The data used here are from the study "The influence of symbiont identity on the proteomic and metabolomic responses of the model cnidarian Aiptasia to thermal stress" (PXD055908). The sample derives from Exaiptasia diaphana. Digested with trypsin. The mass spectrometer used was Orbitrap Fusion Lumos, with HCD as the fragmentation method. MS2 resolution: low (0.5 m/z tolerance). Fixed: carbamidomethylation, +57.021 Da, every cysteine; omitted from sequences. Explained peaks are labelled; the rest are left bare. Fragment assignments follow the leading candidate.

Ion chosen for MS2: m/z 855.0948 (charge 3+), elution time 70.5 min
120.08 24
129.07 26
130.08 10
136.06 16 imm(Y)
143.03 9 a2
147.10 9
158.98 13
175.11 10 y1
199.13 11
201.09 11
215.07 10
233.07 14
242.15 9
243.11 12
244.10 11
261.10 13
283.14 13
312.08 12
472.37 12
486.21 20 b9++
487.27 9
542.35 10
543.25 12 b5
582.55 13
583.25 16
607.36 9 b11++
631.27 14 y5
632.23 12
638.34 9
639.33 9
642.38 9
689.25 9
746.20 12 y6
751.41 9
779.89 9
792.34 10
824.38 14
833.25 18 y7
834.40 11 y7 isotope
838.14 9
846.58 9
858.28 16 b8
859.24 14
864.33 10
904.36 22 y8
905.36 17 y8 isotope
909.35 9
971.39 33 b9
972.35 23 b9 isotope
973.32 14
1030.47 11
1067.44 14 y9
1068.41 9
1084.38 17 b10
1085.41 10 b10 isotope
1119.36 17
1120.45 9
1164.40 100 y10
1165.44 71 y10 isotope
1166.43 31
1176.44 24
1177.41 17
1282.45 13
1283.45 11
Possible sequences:
1. AVTRN(deam)GEELLESVPYASDTIQNR | 0.90
Calculated monoisotopic mass: 2562.2562 Da
Precursor error: +2.5 ppm
Explained intensity: 45%
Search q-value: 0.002
Precursor neutral mass: 2562.263 Da
Order not shown by the fragments: A1-N5, G6-E8, S12-V13, T19-N22